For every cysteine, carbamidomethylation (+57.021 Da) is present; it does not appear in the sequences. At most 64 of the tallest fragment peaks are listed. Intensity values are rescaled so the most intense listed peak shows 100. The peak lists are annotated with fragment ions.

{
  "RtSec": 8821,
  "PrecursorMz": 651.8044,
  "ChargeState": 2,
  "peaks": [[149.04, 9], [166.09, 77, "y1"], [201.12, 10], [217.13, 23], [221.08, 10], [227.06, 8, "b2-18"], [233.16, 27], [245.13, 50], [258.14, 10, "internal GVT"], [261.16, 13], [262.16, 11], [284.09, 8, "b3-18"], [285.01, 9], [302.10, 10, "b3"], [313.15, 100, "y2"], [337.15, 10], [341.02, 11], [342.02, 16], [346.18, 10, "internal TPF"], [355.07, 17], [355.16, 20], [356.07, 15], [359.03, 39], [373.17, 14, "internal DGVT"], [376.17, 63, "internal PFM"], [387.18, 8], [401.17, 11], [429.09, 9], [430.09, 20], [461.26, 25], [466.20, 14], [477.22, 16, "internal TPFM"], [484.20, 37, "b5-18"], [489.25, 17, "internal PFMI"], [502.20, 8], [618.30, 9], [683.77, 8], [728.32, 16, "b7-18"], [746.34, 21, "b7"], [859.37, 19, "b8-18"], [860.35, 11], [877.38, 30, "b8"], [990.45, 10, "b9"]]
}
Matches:
1) EDGVTPFMIFF [firm]
Molecular formula: C63H87N11O17S; Calculated monoisotopic mass: 1301.6002 Da; Explained intensity: 53%; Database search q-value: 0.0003; Measured neutral mass: 1301.594 Da; Cleavage: one end was not made by the enzyme

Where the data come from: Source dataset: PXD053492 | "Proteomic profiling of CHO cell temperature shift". Material from Cricetulus griseus was analysed. Conditions of this sample: strain: CHO-K1 (monoclonal antibody producing); material: cells; medium: SFM-II; treatment: temperature shift to 31 °C. The proteins underwent trypsin digestion. Precursors were fragmented using HCD; instrument: Orbitrap Eclipse.